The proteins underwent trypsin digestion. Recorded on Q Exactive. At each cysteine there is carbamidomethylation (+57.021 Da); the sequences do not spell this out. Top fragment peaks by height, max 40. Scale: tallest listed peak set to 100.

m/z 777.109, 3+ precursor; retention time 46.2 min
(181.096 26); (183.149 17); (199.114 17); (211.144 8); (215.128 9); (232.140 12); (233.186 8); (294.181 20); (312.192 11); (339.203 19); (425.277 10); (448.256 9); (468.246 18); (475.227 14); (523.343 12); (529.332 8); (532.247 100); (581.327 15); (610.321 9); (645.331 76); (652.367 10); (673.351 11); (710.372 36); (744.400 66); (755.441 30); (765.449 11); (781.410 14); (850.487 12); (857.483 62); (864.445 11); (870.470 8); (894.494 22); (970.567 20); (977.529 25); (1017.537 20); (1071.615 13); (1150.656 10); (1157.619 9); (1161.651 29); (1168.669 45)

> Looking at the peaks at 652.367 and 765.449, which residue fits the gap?
The spacing comes out at 113.082. That corresponds to leucine or isoleucine (L/I), residue mass 113.084.

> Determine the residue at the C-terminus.
The residue is arginine (R).

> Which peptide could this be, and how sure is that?
ALPIQELEPGLPTILVLGNEGR
Match confidence: 99%
Also possible: none in contention

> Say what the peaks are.
181.096 is y3(2+) | 183.149 is int. LP-CO | 211.144 is int. LP | 232.140 is y2 | 294.181 is int. LPT-H2O | 312.192 is int. LPT | 339.203 is int. PIQ | 425.277 is int. LPTI | 468.246 is int. PIQE | 475.227 is y4 | 532.247 is y5 | 581.327 is int. PIQEL | 645.331 is y6 | 652.367 is b6 | 710.372 is int. PIQELE | 744.400 is y7 | 765.449 is b7 | 857.483 is y8 | 894.494 is b8 | 970.567 is y9 | 1071.615 is y10 | 1150.656 is y11-H2O | 1161.651 is b11 | 1168.669 is y11